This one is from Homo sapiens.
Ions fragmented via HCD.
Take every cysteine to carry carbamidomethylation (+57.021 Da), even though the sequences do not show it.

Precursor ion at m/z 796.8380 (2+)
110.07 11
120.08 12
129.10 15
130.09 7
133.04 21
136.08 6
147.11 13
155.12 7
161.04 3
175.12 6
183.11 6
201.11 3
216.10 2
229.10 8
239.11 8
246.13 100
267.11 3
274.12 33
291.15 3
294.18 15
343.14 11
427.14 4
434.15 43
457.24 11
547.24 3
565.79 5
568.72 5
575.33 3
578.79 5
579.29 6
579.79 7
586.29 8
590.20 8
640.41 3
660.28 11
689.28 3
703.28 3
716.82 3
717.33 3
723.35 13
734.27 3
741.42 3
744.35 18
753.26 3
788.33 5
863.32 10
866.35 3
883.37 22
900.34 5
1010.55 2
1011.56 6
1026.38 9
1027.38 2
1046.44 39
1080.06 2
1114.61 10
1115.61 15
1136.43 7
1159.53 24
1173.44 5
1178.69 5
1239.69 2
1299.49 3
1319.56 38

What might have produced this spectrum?
CLCLYCHEYFK
Chance of being right: 99%

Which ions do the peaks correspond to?
110.07: H immonium, 120.08: F immonium, 129.10: y1-H2O, 130.09: y1-NH3, 133.04: a1, 136.08: Y immonium, 147.11: y1, 239.11: HE-CO internal, 246.13: a2, 267.11: HE internal, 274.12: b2, 294.18: y2, 427.14: CHE internal, 434.15: b3, 457.24: y3, 547.24: b4, 568.72: b8++, 586.29: y4, 590.20: YCHE internal, 660.28: y9++, 716.82: y10++, 717.33: y10++ 13C, 723.35: y5, 788.33: precursor-NH3++, 866.35: y6-NH3, 883.37: y6, 1046.44: y7, 1136.43: b8, 1159.53: y8, 1299.49: b9, 1319.56: y9

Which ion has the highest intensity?
Peak at m/z 246.13, assigned a2: the first 2 residues (CL), charge 1+, minus CO.

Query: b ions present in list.
b2, b3, b4, b8 and b9.

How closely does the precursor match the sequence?
Calculated m/z 796.8384 implies an error of -0.5 ppm.